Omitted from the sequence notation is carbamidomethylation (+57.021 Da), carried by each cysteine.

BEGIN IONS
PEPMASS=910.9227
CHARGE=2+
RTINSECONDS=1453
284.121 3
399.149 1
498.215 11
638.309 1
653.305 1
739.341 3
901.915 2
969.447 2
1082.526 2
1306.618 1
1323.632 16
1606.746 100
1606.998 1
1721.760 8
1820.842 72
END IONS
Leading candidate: VDPGEPGSIETTYVDNK
Confidence: 0.90
Modifications: none
Calculated mass: 1819.8476 Da
Intensity explained: 97%
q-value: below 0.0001
Taxon: Periconia digitata
Observed mass: 1819.831 Da
Order not shown by the fragments: P3-E5, P6-S8, E10-T12, Y13-K17
Fragment matches: int(PGE) 284.121; int(DPGE) 399.149; b5 498.215; y5 638.309; prec-H2O++ 901.915; y8 969.447; y9 1082.526; y12 1323.632; y15 1606.746; y16 1721.760; prec 1820.842

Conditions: Material from Periconia digitata was analysed. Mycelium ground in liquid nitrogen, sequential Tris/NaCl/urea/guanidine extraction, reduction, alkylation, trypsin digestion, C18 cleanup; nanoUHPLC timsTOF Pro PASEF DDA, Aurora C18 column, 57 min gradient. Recorded for this sample: strain: Y3 (CNCM I-4278); material: mycelium. Protease for the digest: trypsin. For these measurements the instrument was timsTOF Pro.